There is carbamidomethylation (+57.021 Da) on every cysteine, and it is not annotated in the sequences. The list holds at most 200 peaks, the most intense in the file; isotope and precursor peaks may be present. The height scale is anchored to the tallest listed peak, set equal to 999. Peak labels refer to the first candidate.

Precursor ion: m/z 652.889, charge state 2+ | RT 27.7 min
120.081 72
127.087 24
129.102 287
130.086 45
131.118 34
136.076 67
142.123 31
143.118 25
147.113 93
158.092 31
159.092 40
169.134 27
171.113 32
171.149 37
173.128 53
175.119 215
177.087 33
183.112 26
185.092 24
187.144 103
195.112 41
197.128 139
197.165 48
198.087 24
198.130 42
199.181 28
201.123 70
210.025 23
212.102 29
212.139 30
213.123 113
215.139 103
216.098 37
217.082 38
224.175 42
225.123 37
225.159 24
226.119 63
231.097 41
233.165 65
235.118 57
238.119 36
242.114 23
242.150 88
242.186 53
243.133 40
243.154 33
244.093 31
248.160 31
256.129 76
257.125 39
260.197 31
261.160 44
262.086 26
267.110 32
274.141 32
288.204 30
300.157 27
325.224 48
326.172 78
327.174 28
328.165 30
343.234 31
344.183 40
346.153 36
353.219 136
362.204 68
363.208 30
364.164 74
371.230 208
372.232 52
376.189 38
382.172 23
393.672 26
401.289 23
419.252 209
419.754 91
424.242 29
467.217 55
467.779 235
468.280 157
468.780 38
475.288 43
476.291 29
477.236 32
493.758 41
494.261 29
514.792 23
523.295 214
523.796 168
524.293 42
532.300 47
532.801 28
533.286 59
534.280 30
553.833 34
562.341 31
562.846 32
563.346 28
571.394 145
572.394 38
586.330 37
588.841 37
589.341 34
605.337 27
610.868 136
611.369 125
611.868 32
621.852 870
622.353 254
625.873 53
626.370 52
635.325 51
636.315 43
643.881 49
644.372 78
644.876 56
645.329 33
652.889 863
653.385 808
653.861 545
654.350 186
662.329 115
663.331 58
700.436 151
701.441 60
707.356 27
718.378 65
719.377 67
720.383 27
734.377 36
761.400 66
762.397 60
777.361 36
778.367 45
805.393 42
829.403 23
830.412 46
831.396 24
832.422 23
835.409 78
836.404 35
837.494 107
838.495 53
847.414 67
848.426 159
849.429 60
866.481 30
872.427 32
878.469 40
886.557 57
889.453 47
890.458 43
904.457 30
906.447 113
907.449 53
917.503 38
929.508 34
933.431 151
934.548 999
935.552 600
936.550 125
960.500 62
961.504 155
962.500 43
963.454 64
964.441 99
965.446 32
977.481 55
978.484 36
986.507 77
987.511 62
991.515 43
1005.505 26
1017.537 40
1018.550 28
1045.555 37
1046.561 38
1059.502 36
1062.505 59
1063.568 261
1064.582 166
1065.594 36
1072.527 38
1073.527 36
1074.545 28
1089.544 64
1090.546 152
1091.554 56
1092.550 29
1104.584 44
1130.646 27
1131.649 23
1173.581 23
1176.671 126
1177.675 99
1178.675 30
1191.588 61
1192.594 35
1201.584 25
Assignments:
175.119 y1 +R
288.204 y2 +L
401.289 y3 +L
571.394 y5 +GL
700.436 y6 +E
837.494 y7 +H
419.252 y7++
934.548 y8 +P
467.779 y8++
532.300 y9++ +E
1176.671 y10 +L
588.841 y10++
242.186 b2 +KL
371.230 b3 +E
605.337 b5 +PH
734.377 b6 +E
158.092 y1-NH3
1046.561 y9-NH3
523.295 y9-H2O++
224.175 b2-H2O
225.159 b2-NH3
353.219 b3-H2O
343.234 a3
643.881 p-H2O++
644.372 p-NH3++
652.889 p++
300.157 internal-EGL
346.153 internal-EPH-H2O
364.164 internal-EPH
372.232 b3 isotope
419.754 y7++ isotope
468.280 y8++ isotope
468.780 y8++ 2nd isotope
523.796 y9-H2O++ isotope
524.293 y9-H2O++ 2nd isotope
532.801 y9++ isotope
572.394 y5 isotope
589.341 y10++ isotope
644.876 p-NH3++ isotope
653.385 p++ isotope
701.441 y6 isotope
838.495 y7 isotope
935.552 y8 isotope
936.550 y8 2nd isotope
1177.675 y10 isotope
1178.675 y10 2nd isotope
Sequence: KLEPHEGLLLR [firm]
Elemental formula: C59H101N17O16
Calculated mass: 1303.7612 Da
Intensity explained: 41%
Cleavages seen: 9 of 10
Source protein: Amino acid transporter heavy chain SLC3A2 (SLC3A2, P08195)
Protein positions: 615-625
Taxon: Homo sapiens
Precursor neutral mass: 1303.763 Da
Termini: one end was not made by the enzyme
Stretches of unproven order: G7-L8

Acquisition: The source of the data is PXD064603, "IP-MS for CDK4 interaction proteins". Organism: Homo sapiens. Conditions of this sample: strain: HEK-293T; material: cells; genotype: Flag empty vector; treatment: anti-Flag immunoprecipitation; time: 48 h after transfection; extract: Flag M2-agarose pull-down, SDS-PAGE. Digestion was done with trypsin. MS instrument: Orbitrap Fusion Lumos | fragmentation: HCD.